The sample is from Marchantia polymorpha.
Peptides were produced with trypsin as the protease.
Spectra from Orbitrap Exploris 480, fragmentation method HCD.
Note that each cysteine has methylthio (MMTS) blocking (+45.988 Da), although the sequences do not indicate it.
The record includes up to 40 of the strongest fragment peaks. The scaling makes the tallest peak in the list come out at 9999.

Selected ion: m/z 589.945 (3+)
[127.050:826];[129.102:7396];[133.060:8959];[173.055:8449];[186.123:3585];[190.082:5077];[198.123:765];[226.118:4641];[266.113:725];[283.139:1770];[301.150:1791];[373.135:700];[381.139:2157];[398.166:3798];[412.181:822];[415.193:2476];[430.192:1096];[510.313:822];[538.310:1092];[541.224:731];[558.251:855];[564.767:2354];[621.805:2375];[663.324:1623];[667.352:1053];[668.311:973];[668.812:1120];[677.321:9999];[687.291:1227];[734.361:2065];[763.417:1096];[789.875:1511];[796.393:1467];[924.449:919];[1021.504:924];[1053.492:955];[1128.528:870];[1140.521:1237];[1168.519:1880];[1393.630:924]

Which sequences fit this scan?
GKDEQEEGVRPQPQGN
Match confidence: 99%

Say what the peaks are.
133.06: y1; 173.06: y2-NH3; 186.12: b2; 190.08: y2; 198.12: PQ-CO internal; 226.12: PQ internal; 283.14: b3-H2O; 301.15: b3; 373.14: DEQ internal; 398.17: y4-NH3; 412.18: b4-H2O; 415.19: y4; 430.19: b4; 541.22: b5-NH3; 558.25: b5; 564.77: b10++; 668.31: b12-H2O++; 668.81: b12-NH3++; 677.32: b12++; 687.29: b6; 789.88: b14++; 1128.53: b10

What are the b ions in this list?
b2, b3, b4, b5, b6, b10, b12 and b14.